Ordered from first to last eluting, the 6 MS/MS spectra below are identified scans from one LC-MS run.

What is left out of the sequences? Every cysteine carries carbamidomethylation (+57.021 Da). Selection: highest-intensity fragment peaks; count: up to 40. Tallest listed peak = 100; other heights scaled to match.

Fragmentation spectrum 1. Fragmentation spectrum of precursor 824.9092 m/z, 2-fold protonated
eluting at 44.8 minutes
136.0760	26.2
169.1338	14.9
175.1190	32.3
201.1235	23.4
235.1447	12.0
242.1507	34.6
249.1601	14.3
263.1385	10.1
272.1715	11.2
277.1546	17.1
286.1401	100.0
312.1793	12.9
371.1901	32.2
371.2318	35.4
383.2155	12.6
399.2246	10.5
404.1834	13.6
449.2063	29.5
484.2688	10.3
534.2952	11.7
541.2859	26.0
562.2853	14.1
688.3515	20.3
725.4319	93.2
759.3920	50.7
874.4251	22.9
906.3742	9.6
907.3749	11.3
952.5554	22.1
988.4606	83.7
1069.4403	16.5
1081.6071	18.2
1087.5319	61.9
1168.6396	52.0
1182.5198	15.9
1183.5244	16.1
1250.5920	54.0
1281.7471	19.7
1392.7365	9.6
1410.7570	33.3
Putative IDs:
1. LGDIYVNDAFGTAHR, probability 99%
Molecular formula: C73H109N21O23
Monoisotopic mass: 1647.8005 Da
Share of listed intensity explained: 63%
Stretches of unproven order: L1-D3
Matched peaks: Imm-Y (136.08) | y1 (175.12) | int. YV-28 (235.14) | int. IY-28 (249.16) | int. YV (263.14) | int. IY (277.15) | b3 (286.14) | y2 (312.18) | y7-18^2+ (371.19) | a4 (371.23) | y3 (383.22) | b4 (399.22) | int. GDIY (449.21) | y4 (484.27) | a5 (534.30) | y5 (541.29) | b5 (562.29) | y6 (688.35) | y7 (759.39) | y8 (874.43) | y9 (988.46) | y10 (1087.53) | y11 (1250.59)

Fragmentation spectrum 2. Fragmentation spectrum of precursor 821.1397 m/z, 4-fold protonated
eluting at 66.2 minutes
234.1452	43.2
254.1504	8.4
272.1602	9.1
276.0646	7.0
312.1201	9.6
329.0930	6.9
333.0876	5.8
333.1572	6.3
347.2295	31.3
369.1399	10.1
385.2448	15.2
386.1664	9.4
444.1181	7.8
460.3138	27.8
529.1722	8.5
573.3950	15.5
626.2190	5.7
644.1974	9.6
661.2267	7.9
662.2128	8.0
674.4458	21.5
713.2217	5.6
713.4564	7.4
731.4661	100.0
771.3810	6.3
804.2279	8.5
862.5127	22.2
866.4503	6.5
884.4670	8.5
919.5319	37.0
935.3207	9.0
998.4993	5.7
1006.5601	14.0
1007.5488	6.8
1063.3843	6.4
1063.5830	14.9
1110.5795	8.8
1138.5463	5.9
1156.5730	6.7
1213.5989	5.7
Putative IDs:
1. EAEGCDCLQGFQLTHSLGGGTGSGMGTLLISK, probability 90%
Molecular formula: C136H221N39O49S3
Monoisotopic mass: 3280.5162 Da
Share of listed intensity explained: 81%
Stretches of unproven order: E1-D6, C7-L8, G10-T21, S31-K32
Matched peaks: y2 (234.15) | int. GTL-18 (254.15) | int. GTL (272.16) | int. CD (276.06) | b3-18 (312.12) | int. GCD (333.09) | int. QGF (333.16) | y3 (347.23) | b4-18 (369.14) | int. GTLL (385.24) | y4 (460.31) | b5-18 (529.17) | y5 (573.40) | b6-18 (644.20) | b6 (662.21) | y6 (674.45) | y7-18 (713.46) | y7 (731.47) | b7-18 (804.23) | y8 (862.51) | y9 (919.53) | b8 (935.32) | y10 (1006.56) | b9 (1063.38) | y11 (1063.58)

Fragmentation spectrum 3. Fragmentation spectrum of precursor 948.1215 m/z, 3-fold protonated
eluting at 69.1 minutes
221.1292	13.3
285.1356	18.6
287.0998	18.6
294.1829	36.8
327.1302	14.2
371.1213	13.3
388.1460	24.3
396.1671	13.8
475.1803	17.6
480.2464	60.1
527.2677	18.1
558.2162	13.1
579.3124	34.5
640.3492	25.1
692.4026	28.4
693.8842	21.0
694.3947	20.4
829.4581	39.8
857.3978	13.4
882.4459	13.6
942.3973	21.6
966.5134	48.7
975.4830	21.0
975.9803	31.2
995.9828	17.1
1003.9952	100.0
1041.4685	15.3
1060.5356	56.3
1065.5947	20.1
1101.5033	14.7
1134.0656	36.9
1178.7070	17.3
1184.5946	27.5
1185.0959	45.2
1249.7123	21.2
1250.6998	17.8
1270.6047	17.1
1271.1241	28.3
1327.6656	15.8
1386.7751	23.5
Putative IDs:
1. STNGDTFLGGEDFDHALVHHLVGEFK, probability 99%
Molecular formula: C127H184N34O41
Monoisotopic mass: 2841.3358 Da
Share of listed intensity explained: 72%
Stretches of unproven order: S1-N3, G4-D5, G10-E11, D12-D14, A16-L17, G23-E24, F25-K26
Matched peaks: int. NGD (287.10) | y2 (294.18) | int. TNGD (388.15) | b5 (475.18) | y4 (480.25) | b6-18 (558.22) | y5 (579.31) | y6 (692.40) | y12^2+ (693.88) | y7 (829.46) | y15^2+ (882.45) | y8 (966.51) | y17^2+ (975.48) | y17^2+ isotope (975.98) | y18^2+ (1004.00) | y19^2+ (1060.54) | y9 (1065.59) | y20^2+ (1134.07) | y21^2+ (1184.59) | y21^2+ isotope (1185.10) | y11 (1249.71) | y23^2+ (1270.60) | y12 (1386.78)

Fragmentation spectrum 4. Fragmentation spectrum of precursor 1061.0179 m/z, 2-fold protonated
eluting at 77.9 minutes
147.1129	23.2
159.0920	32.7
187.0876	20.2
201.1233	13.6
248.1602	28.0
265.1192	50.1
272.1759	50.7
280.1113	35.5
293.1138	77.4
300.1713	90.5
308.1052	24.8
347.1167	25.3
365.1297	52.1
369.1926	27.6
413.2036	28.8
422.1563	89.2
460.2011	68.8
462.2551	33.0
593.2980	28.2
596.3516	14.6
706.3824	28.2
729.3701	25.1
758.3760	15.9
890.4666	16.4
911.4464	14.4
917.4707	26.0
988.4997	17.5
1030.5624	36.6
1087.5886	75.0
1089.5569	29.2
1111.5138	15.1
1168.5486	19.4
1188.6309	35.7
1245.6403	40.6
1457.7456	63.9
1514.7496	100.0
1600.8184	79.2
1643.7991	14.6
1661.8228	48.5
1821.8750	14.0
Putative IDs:
1. IWCFGPDGTGPNLLMDVTK, probability 99%
Molecular formula: C95H145N23O28S2
Monoisotopic mass: 2120.0071 Da
Share of listed intensity explained: 65%
Stretches of unproven order: I1-W2, P6-D7, P11-L13, D16-V17
Matched peaks: y1 (147.11) | Imm-W (159.09) | int. VT (201.12) | y2 (248.16) | a2 (272.18) | int. CF-28 (280.11) | b2 (300.17) | int. CF (308.11) | int. WC (347.12) | int. CFG (365.13) | b3 (460.20) | y4 (462.26) | y5 (593.30) | y6 (706.38) | y14^2+ (729.37) | y9 (1030.56) | y10 (1087.59) | y11 (1188.63) | y12 (1245.64) | y14 (1457.75) | y15 (1514.75) | y16-18 (1643.80) | y16 (1661.82) | y17 (1821.88)
Likely co-fragmented peptide: YEEVPSEVVTAAEEWAIAK (2+, m/z 1061.03): b2 (293.11) | b3 (422.16) | y8 (917.47) | y10 (1089.56) | y15 (1600.82)

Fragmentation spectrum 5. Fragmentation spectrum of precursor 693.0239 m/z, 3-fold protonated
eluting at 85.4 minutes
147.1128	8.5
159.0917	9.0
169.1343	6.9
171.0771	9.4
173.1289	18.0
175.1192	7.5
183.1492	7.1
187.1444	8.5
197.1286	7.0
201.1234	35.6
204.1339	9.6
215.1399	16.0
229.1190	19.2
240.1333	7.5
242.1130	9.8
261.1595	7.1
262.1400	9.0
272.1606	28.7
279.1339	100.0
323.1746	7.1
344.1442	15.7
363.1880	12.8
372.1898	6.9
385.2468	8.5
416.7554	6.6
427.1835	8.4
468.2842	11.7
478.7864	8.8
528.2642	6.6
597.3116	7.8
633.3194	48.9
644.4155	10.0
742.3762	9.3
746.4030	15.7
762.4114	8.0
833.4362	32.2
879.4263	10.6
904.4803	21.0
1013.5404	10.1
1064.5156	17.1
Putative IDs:
1. TGILSILDEACASIGNVTDK, probability 98%
Molecular formula: C87H149N23O33S
Monoisotopic mass: 2076.0409 Da
Share of listed intensity explained: 36%
Stretches of unproven order: T1-I3, S5-A10, G15-V17
Matched peaks: y1 (147.11) | y2 (262.14) | b3 (272.16) | y3 (363.19) | int. SIGN (372.19) | b4 (385.25) | y6 (633.32) | y7 (746.40) | y8 (833.44) | y9 (904.48) | b10 (1013.54) | y10 (1064.52)

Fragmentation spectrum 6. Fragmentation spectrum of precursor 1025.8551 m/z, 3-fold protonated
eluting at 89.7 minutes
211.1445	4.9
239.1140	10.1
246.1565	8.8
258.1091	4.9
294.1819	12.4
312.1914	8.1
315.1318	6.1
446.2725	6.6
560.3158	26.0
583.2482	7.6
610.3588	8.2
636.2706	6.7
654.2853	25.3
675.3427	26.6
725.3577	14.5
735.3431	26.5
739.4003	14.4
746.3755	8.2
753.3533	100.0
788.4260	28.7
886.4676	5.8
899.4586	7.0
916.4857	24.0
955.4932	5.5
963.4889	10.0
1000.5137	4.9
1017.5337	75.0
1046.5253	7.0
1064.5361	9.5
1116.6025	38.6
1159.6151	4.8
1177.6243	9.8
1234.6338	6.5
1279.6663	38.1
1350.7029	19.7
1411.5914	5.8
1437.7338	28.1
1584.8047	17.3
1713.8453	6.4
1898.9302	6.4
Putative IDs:
1. THTQDAVPLTLGQEFSAYVTQLDNSIAR, probability 99%
Molecular formula: C134H211N37O46
Monoisotopic mass: 3074.5309 Da
Share of listed intensity explained: 95%
Stretches of unproven order: T1-H2, T3-D5, P8-L9, S25-I26, A27-R28
Matched peaks: int. PL (211.14) | b2 (239.11) | y2 (246.16) | int. QE (258.11) | int. PLT-18 (294.18) | int. PLT (312.19) | int. QDA (315.13) | y4 (446.27) | y5 (560.32) | b5 (583.25) | int. PLTLGQ (610.36) | b6-18 (636.27) | b6 (654.29) | y6 (675.34) | a7 (725.36) | b7-18 (735.34) | b14^2+ (746.38) | b7 (753.35) | y7 (788.43) | y8-17 (899.46) | y8 (916.49) | b9 (963.49) | y9-17 (1000.51) | y9 (1017.53) | b10-18 (1046.53) | b10 (1064.54) | y10 (1116.60) | b11-18 (1159.62) | b11 (1177.62) | b12 (1234.63) | y11 (1279.67) | y12 (1350.70) | y13 (1437.73) | y14 (1584.80) | y15 (1713.85) | y17 (1898.93)

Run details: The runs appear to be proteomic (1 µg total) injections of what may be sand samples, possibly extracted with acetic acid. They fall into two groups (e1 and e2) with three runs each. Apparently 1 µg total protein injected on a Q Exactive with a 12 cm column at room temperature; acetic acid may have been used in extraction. Enzyme: trypsin. The technique used to fragment the peptides was HCD.